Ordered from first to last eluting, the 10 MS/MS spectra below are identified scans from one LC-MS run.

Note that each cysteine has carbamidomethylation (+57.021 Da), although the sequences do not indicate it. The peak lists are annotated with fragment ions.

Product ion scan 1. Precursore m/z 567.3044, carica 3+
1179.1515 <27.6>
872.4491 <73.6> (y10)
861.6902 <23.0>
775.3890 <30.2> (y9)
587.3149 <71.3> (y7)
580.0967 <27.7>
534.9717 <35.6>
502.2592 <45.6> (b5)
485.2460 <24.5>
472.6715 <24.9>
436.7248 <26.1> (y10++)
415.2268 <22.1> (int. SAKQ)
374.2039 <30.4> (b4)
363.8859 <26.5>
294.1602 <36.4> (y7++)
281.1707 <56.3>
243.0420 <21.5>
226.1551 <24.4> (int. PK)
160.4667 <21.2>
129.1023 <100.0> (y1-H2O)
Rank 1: SSAKQPKTPSTPAAGGSK - good
PTMs: none | Matched intensity: 61%

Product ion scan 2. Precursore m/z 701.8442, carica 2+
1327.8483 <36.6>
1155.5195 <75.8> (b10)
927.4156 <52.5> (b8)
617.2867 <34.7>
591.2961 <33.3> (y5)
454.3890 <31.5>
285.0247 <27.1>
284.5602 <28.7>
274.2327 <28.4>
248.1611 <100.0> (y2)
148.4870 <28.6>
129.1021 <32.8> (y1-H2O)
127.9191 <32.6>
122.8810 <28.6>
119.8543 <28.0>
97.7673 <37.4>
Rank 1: GKREPEDDIDTK - good
PTMs: none | Matched intensity: 46%

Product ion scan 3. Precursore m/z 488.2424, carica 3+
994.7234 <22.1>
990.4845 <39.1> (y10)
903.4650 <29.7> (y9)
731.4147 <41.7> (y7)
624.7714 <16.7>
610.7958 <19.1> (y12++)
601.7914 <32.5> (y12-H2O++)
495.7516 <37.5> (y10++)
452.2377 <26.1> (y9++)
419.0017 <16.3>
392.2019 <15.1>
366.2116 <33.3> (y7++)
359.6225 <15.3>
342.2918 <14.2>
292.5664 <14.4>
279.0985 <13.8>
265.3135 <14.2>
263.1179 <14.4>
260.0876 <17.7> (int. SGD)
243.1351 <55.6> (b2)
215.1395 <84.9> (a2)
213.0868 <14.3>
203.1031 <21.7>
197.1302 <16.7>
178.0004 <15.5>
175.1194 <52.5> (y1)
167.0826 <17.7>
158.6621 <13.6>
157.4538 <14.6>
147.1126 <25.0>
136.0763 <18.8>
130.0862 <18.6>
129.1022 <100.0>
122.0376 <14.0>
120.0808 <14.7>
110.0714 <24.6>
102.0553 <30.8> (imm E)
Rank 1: LEETSGDSGANVKR - good
PTMs: none | Matched intensity: 51%

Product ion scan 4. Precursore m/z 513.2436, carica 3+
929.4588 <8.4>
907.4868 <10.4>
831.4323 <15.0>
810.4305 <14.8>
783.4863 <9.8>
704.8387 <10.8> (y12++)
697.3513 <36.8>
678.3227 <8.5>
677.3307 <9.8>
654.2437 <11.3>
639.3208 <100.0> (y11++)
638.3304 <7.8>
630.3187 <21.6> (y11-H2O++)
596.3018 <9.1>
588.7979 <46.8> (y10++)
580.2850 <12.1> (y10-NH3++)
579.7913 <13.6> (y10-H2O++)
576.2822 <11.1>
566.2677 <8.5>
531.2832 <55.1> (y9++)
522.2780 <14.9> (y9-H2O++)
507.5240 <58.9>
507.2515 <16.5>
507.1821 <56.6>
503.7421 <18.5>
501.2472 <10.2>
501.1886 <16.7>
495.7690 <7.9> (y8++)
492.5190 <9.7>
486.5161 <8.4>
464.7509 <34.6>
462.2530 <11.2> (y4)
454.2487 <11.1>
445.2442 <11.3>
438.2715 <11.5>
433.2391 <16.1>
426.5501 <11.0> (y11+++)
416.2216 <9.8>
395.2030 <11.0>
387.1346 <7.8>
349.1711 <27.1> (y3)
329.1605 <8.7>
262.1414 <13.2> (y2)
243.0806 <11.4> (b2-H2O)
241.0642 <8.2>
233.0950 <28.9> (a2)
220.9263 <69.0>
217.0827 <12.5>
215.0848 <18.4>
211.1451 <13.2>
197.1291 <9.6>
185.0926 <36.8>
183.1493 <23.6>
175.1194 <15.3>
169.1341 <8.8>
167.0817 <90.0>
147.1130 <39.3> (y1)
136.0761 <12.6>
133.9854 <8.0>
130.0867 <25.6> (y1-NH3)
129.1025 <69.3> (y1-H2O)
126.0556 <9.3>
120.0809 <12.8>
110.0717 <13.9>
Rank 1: EMTDAERDKISDK - firm
PTMs: none | Matched intensity: 38%

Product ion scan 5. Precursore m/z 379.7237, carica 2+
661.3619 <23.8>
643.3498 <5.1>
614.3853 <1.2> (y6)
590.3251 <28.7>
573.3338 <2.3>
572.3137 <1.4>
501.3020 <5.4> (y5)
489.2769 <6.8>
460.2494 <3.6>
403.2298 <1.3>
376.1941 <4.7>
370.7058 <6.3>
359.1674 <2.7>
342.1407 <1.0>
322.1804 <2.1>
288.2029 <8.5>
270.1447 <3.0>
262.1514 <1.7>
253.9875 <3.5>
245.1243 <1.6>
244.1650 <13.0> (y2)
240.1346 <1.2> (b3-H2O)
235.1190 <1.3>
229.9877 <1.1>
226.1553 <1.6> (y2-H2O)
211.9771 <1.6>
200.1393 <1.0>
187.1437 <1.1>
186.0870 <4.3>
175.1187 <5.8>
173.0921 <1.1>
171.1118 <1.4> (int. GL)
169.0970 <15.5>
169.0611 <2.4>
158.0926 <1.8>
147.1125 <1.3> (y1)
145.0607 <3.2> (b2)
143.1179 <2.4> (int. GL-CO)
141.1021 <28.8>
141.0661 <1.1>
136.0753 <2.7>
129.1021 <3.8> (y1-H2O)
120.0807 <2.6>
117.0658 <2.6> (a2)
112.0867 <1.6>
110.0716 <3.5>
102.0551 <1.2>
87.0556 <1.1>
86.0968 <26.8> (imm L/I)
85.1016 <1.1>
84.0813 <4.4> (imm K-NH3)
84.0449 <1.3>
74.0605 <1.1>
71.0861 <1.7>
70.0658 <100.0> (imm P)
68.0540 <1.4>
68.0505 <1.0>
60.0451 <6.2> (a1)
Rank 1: SGLGSIPK - firm
PTMs: none | Matched intensity: 47%

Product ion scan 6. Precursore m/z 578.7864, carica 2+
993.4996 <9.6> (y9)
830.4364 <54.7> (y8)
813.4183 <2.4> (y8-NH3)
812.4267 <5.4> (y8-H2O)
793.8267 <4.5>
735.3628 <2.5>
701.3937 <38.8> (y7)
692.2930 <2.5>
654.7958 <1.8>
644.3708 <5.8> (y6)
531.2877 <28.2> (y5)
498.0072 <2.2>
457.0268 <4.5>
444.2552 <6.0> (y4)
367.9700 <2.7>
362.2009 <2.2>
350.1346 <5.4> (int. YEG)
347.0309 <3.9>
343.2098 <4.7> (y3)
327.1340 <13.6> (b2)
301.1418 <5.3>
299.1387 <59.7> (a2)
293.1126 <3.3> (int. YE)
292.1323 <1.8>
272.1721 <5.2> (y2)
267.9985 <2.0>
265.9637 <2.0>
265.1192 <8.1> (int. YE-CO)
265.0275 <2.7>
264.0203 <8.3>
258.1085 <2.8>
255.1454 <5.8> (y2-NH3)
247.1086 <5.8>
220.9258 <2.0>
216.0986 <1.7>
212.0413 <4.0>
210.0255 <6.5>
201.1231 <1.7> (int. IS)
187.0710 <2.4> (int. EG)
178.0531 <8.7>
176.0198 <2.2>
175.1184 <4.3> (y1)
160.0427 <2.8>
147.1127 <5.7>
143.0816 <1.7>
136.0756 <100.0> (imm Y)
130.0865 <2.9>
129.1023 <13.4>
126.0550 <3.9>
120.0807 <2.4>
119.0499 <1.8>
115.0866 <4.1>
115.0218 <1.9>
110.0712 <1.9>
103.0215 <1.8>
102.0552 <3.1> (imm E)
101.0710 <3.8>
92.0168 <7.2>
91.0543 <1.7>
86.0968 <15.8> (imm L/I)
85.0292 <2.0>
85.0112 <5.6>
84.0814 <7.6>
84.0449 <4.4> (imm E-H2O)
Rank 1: YYEGISTAPR - firm
PTMs: none | Matched intensity: 72%

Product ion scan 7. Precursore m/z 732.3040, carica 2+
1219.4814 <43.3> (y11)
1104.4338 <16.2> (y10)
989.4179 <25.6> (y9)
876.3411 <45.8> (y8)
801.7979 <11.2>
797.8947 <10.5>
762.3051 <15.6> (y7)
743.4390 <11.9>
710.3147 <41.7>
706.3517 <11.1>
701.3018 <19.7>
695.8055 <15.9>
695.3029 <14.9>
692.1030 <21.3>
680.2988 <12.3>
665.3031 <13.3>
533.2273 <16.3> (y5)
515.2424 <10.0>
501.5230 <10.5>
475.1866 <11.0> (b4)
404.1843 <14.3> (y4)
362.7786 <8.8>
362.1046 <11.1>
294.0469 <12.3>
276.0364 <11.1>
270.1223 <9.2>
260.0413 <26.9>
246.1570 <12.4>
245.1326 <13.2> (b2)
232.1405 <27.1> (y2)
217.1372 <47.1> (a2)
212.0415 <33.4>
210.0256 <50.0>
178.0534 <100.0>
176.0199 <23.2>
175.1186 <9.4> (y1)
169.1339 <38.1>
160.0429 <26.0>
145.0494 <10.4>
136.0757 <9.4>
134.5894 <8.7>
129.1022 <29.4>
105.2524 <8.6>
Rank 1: IMDDLNNDEGDGR - firm
PTMs: none | Matched intensity: 31%

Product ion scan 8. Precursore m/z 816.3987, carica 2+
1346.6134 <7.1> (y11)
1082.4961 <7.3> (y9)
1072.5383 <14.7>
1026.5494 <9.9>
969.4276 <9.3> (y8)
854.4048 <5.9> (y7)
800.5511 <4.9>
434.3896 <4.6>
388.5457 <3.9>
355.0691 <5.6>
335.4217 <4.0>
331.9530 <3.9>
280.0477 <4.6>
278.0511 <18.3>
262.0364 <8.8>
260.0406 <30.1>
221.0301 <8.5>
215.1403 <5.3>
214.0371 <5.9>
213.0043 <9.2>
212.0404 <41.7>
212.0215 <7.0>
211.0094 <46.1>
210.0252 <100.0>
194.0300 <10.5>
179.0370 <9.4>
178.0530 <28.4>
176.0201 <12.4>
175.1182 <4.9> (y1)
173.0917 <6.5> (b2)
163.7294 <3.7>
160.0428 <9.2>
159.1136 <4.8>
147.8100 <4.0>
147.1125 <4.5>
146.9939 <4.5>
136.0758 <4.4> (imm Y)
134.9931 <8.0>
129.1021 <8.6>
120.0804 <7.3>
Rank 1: TAITYIDANGNWHR - good
PTMs: none | Matched intensity: 9%

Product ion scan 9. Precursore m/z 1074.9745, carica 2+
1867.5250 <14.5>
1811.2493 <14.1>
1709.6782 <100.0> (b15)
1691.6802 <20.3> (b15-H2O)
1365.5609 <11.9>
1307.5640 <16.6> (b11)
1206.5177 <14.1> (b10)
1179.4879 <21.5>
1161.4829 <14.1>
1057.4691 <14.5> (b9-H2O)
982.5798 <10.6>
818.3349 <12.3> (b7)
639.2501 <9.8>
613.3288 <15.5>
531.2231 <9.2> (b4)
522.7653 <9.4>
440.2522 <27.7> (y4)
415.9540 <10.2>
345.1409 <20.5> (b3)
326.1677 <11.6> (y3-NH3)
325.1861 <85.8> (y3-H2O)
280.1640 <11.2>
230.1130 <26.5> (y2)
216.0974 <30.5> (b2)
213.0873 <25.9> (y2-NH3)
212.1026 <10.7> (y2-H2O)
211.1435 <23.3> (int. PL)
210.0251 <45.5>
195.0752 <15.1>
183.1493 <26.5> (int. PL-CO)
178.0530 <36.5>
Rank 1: SQEWSAEKEMTSEADPLNP - good
PTMs: none | Matched intensity: 66%

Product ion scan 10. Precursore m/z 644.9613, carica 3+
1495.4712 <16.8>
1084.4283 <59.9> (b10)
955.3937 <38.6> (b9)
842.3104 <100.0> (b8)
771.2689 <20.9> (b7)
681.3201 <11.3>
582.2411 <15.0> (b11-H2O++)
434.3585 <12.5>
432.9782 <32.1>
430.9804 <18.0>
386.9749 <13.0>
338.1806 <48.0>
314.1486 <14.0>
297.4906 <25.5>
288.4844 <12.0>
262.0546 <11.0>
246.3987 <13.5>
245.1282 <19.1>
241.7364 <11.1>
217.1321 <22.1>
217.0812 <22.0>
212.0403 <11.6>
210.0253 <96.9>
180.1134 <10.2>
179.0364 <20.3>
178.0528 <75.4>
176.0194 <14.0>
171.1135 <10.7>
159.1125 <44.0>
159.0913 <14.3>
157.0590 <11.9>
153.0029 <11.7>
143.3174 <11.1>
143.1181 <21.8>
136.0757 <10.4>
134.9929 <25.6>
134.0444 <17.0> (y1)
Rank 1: VHDDCSGAIEPFSTLGID - good
PTMs: only the fixed ones | Matched intensity: 27%

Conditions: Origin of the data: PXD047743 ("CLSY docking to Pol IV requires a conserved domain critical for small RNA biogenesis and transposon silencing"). Sample species: Arabidopsis thaliana. Recorded for this sample: material: flowers, immunoprecipitated. Proteolysis was carried out with trypsin. The instrument used was Q Exactive.